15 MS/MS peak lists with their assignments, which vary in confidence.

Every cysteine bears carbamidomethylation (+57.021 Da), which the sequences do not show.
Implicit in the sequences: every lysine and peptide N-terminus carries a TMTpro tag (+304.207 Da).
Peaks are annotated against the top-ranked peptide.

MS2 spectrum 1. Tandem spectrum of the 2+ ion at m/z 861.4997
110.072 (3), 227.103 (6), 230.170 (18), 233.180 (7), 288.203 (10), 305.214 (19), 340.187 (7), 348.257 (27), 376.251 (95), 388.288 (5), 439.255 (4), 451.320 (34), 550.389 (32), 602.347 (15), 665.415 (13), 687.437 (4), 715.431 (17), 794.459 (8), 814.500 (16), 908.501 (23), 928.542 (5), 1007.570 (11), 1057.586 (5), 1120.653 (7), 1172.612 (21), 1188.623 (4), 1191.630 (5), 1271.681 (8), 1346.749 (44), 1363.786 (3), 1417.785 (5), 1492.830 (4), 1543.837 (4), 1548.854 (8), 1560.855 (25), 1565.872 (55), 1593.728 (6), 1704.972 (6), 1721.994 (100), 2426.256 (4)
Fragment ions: none
Ranking: unknown

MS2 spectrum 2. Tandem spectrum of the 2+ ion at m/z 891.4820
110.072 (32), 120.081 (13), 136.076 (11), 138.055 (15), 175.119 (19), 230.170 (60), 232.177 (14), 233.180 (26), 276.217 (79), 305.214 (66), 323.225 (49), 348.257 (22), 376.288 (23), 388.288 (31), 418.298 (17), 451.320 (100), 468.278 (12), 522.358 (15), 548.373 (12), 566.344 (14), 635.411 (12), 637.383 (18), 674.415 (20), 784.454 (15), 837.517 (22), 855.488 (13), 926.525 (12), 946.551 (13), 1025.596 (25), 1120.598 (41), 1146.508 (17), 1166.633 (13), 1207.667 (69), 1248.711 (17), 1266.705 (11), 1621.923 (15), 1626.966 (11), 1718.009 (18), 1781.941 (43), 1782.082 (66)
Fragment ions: none
Ranking: unidentified

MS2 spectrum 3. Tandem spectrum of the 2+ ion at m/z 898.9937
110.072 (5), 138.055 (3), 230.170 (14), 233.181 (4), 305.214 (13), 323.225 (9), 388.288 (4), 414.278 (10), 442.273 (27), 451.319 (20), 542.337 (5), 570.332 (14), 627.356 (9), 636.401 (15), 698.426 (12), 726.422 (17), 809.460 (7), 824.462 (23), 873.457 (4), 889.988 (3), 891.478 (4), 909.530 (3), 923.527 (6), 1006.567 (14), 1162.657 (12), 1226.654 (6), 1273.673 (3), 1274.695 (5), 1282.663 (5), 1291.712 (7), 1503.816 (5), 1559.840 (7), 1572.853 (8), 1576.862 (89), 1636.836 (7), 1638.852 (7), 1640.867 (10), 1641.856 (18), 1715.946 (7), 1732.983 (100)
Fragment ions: none
Ranking: unknown

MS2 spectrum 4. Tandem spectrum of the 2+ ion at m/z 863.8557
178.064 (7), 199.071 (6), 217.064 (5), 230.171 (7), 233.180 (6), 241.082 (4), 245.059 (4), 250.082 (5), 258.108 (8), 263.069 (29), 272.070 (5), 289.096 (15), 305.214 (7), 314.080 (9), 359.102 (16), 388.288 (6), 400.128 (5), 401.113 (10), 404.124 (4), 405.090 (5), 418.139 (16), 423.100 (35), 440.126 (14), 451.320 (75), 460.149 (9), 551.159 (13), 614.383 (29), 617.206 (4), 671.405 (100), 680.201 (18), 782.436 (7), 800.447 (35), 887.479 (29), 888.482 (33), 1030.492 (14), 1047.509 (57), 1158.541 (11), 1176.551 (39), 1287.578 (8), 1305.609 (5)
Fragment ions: none
Ranking: unknown

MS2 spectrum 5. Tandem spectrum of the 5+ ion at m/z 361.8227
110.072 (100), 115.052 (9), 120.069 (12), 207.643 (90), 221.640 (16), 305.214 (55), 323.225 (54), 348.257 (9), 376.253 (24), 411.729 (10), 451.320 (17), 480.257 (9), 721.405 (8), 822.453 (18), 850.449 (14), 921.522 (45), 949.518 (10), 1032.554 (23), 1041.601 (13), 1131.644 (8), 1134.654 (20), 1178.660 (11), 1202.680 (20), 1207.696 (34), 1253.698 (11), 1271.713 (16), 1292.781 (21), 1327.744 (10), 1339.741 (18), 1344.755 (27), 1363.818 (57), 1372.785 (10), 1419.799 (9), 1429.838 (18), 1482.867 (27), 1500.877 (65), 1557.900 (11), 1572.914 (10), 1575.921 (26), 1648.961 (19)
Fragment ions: none
Ranking: no confident match

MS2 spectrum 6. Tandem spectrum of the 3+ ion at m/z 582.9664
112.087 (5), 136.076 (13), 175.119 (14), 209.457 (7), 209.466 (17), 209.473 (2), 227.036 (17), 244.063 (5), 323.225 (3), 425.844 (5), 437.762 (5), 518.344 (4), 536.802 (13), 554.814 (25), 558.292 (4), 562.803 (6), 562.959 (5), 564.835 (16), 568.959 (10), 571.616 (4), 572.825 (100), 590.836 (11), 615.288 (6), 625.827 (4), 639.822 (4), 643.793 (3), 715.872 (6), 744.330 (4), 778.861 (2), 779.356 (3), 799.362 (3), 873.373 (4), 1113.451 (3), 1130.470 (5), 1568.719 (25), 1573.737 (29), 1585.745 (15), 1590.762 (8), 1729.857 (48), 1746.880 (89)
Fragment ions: {"y1": 175.119, "y4": 615.288, "y5": 744.330, "y6": 873.373, "y8": 1130.470, "y9(2+)": 643.793, "b4(2+)": 437.762, "y8-17": 1113.451, "b6-17(2+)": 558.292, "b7-17(2+)": 639.822, "precursor": 1746.880, "imm. R-17": 112.087, "imm. Y": 136.076}
Ranking:
* RRQEEEYYNR, probable

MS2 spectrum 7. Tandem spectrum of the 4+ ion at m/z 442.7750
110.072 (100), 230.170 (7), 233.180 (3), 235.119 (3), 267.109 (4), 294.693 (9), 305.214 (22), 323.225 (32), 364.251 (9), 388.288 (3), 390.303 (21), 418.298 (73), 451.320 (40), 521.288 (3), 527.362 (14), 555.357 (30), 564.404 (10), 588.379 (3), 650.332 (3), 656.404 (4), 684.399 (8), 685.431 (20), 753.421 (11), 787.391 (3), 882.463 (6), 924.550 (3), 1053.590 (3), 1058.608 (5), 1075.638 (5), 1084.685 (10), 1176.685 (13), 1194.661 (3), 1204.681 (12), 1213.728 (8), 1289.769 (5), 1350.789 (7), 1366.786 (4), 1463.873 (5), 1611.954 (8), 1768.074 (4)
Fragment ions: none
Ranking: not identified

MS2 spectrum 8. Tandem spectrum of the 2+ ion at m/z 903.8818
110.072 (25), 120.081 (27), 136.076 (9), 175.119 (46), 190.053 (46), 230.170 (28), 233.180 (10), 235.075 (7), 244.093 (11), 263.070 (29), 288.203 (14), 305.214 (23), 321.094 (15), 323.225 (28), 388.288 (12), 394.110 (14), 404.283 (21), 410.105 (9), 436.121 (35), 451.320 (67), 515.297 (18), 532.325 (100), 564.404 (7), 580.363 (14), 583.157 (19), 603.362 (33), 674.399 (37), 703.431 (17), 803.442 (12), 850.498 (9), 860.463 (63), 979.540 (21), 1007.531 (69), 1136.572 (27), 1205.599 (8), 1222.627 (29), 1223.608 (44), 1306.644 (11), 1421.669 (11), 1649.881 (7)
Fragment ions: none
Ranking: none found

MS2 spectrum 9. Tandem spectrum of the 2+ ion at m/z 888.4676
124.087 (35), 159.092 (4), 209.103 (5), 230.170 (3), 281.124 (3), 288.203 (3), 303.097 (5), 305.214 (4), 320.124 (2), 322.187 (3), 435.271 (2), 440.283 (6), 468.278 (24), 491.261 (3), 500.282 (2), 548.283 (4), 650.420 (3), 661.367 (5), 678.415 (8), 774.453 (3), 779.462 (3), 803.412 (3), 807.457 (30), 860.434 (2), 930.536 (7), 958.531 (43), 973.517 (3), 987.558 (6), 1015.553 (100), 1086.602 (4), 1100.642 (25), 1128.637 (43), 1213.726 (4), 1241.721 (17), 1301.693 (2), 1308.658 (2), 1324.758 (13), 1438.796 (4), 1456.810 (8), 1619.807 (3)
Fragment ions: none
Ranking: none found

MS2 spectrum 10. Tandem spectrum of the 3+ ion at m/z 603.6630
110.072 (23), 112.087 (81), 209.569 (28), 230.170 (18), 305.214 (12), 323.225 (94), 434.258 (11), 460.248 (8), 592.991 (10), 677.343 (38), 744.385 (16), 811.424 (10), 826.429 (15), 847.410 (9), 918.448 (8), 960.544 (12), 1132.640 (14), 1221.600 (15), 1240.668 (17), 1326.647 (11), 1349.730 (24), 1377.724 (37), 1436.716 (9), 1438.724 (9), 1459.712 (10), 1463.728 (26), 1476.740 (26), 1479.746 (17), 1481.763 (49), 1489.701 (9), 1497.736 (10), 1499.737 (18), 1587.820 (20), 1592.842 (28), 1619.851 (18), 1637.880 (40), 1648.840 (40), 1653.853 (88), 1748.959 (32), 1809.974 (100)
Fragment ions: none
Ranking: none found

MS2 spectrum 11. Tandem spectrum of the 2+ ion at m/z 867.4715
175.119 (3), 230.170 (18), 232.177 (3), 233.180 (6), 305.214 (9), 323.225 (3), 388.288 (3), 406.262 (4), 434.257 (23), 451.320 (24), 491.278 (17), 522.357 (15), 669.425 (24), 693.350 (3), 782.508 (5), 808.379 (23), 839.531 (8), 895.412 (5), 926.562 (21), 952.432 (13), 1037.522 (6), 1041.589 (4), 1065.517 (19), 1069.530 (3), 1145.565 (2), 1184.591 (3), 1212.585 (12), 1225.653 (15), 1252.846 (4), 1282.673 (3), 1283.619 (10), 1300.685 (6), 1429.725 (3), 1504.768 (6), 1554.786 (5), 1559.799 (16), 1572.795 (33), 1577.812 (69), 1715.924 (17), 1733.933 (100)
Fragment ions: {"y1": 451.320, "y2": 522.357, "y3": 669.425, "b1": 406.262, "b7": 1065.517, "b8": 1212.585, "b9": 1283.619, "a7": 1037.522, "a8": 1184.591, "precursor": 1733.933, "whole tag": 305.214}
Ranking:
* TADAWESFAK, possible

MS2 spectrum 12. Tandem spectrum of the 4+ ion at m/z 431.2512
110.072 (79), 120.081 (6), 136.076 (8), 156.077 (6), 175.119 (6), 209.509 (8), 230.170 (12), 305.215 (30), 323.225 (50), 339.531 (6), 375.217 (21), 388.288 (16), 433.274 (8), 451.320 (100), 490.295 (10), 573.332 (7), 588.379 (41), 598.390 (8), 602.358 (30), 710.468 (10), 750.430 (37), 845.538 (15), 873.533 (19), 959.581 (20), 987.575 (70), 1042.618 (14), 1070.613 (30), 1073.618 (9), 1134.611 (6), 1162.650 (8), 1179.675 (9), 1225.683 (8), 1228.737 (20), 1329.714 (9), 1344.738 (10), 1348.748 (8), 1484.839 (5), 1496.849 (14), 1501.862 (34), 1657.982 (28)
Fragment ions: none
Ranking: no peptide assigned

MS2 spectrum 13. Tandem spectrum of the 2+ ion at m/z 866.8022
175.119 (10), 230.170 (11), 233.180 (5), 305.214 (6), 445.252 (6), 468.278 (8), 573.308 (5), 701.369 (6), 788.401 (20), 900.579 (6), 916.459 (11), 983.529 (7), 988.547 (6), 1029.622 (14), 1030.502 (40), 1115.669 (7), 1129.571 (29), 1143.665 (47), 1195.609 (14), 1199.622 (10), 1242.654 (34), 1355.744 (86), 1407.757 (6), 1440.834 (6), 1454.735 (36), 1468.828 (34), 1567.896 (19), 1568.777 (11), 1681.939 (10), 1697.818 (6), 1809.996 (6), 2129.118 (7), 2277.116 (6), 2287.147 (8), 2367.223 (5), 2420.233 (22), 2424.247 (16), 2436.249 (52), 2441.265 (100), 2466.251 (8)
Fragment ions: none
Ranking: unknown

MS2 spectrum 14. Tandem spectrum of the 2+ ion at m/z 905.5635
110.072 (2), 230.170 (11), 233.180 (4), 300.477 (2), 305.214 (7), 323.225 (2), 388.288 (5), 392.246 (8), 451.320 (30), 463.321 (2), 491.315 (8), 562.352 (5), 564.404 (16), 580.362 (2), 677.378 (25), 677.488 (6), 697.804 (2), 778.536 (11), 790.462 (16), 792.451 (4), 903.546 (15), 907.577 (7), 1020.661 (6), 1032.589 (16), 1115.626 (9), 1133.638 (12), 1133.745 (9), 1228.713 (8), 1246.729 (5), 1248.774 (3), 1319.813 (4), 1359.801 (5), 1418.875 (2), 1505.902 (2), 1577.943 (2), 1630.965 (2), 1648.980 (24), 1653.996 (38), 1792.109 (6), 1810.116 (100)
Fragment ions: {"y1": 451.320, "y2": 564.404, "y3": 677.488, "y4": 778.536, "y7": 1133.745, "b6": 1032.589, "b7": 1133.638, "b8": 1246.729, "b9": 1359.801, "b7-18": 1115.626, "b8-18": 1228.713, "precursor": 1810.116, "whole tag": 305.214}
Ranking:
* IMQRAQTLLK, probable

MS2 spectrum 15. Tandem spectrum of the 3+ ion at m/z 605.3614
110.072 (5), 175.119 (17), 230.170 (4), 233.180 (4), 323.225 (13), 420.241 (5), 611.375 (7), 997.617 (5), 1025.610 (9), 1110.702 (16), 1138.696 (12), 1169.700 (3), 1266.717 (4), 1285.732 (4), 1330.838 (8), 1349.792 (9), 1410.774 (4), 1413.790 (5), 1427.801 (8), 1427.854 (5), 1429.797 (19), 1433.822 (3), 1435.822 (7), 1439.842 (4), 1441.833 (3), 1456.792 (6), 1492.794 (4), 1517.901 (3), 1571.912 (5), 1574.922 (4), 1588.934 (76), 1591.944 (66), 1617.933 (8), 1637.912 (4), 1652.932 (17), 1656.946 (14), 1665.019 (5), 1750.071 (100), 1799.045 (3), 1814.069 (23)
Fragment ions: {"y1": 175.119, "b1": 420.241, "b6": 1285.732, "b7": 1413.790, "precursor": 1814.069}
Ranking:
* DFAQKSQLIR, unlikely

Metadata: Taxon: Python bivittatus. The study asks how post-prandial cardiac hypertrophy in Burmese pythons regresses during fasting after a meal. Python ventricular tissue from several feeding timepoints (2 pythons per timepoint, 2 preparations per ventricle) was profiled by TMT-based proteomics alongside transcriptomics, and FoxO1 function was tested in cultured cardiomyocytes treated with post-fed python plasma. Proteins were proteolysed with trypsin. Instrument | Q Exactive HF-X. Fragment m/z values are singly charged equivalents where a charge could be assigned, and as recorded otherwise.